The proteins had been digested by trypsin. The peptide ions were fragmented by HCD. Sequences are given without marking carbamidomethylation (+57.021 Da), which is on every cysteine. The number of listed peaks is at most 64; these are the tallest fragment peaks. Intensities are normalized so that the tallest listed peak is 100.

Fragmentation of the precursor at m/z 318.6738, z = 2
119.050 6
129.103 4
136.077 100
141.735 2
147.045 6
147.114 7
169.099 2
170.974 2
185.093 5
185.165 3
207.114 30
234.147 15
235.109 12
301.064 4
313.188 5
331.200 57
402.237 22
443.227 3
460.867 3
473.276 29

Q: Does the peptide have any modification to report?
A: No modification to report.

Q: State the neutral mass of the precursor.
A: That works out to 635.333 Da: (m/z − 1.00728) × 2.

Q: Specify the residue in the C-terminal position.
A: Lysine (K)

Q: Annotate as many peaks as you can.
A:
- y1 +K, 147.114
- y2 +S, 234.147
- y3 +P, 331.200
- y4 +A, 402.237
- y5 +A, 473.276
- b2 +YA, 235.109
- y1-18, 129.103
- y3-18, 313.188
- a2, 207.114
- internal AP, 169.099
- internal PS, 185.093
- Imm-Y, 136.077

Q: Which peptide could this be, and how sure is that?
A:
1) YAAPSK (0.99)

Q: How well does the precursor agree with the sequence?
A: Theoretical m/z = 318.6712, thus error = +8.1 ppm.

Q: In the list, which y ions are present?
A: y1, y2, y3, y4 and y5.

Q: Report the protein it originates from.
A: TELO2-interacting protein 2 (TTI2, Q6NXR4), residues 92 to 97.